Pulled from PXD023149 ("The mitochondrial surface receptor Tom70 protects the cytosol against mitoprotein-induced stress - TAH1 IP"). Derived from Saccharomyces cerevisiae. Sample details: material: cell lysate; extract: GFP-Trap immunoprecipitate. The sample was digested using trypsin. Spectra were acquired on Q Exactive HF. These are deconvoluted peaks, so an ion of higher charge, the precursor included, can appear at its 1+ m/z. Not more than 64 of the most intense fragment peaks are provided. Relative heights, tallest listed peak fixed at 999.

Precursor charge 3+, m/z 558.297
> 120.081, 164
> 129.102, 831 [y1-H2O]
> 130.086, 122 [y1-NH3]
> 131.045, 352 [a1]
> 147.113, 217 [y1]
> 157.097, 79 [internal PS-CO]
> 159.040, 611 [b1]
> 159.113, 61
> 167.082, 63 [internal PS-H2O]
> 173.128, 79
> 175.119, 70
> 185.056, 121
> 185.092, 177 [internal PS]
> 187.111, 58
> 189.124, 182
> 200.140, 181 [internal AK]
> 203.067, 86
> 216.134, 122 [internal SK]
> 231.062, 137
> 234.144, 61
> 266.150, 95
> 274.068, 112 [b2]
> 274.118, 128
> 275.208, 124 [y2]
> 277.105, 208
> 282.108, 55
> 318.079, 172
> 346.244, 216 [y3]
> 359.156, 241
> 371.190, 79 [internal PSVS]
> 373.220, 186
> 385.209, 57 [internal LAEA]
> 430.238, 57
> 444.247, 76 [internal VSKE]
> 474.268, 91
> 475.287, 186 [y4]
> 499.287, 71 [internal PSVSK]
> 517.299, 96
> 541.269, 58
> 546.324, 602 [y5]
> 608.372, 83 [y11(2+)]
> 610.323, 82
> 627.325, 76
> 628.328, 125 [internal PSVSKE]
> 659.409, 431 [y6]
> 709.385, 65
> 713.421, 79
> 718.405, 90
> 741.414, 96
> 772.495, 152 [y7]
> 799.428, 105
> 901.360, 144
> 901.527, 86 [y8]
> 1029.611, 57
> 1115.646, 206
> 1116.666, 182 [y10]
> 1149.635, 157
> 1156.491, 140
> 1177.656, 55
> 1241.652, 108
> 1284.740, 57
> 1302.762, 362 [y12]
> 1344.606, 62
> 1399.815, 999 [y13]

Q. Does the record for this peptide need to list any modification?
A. Yes, the peptide is modified: carbamylation on the N-terminus.

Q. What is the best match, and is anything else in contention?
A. (carb)-DDPSVSKEILAEAKK
Certainty: 85%

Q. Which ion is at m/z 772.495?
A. m/z 772.495 corresponds to y7, i.e. the last 7 residues (ILAEAKK), charge 1+.